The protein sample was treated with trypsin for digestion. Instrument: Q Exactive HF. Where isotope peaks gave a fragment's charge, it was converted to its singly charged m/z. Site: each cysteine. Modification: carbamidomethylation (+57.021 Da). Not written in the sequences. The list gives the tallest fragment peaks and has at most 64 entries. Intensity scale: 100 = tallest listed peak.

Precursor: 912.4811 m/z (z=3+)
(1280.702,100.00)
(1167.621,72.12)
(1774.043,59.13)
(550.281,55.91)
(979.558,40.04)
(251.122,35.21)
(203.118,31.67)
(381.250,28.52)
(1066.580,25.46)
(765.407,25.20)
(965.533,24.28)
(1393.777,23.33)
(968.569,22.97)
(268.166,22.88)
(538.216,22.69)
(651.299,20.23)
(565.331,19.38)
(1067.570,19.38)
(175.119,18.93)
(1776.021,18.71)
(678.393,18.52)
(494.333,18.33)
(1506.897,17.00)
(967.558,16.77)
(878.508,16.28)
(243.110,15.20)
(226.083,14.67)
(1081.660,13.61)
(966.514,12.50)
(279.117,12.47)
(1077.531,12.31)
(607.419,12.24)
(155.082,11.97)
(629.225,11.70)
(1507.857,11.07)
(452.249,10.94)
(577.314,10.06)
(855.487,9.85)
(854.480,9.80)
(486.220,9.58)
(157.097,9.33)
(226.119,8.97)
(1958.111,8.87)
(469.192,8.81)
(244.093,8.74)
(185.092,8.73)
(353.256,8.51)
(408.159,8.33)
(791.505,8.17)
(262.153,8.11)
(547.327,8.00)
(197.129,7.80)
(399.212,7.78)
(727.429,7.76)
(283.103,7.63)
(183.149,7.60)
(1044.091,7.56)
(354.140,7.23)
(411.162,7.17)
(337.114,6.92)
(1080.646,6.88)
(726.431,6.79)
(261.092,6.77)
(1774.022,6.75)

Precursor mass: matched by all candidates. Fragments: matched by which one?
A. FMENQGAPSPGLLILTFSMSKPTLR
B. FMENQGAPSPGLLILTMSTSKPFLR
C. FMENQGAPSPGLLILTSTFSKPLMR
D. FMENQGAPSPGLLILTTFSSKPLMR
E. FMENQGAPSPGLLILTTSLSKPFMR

Answer: E

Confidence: 99%
Fragment matches: y_11 (1280.702); y_10 (1167.621); y_4 (550.281); y_18++ (979.558); a_2 (251.122); int. PGLL (381.250); y_9 (1066.580); y_6 (765.407); y_8 (965.533); y_12 (1393.777); int. PGL (268.166); int. PSPGLL (565.331); y_1 (175.119); int. PGLLI (494.333); y_13 (1506.897); y_7 (878.508); int. NQ (243.110); int. EN-H2O (226.083); b_2 (279.117); int. PGLLIL (607.419); int. PG (155.082); int. PSPGL (452.249); int. PS-CO (157.097); int. GAP (226.119); y_18 (1958.111); int. EN (244.093); int. PS (185.092); b_3 (408.159); int. ME (261.092); y_16 (1774.022)